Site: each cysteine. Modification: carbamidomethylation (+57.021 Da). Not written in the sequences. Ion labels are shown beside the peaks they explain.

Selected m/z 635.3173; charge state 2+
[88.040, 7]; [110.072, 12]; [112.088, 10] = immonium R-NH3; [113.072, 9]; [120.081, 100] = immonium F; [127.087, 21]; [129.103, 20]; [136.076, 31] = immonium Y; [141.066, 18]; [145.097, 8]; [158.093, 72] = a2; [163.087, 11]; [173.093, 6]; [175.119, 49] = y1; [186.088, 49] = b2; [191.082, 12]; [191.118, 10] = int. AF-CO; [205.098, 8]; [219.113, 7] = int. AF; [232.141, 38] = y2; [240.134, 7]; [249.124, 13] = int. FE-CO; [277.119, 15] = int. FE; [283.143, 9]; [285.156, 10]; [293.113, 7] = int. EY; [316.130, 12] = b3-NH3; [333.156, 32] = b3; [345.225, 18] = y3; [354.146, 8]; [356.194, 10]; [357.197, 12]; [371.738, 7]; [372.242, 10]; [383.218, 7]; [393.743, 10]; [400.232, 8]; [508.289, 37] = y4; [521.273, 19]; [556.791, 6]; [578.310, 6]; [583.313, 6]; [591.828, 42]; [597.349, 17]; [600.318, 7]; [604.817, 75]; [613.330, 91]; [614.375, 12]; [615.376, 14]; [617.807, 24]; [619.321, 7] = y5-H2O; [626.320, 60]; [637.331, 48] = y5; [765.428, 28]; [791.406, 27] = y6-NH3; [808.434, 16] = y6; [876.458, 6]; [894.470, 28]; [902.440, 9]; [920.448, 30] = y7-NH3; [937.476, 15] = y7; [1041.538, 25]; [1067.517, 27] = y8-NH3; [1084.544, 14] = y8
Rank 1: NAFEK(+43.01)EYIGR
Confidence: high, 85%
Modifications: carbamylation on K5
Elemental formula: C56H84N16O18
Calculated monoisotopic mass: 1268.6150 Da
Precursor mass error: +4.0 ppm
Explained intensity: 49%

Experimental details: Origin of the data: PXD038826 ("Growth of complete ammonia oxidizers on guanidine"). Sample: Candidatus Nitrospira inopinata. Peptides were generated by digestion with trypsin. Precursors were fragmented using HCD; instrument: Q Exactive HF.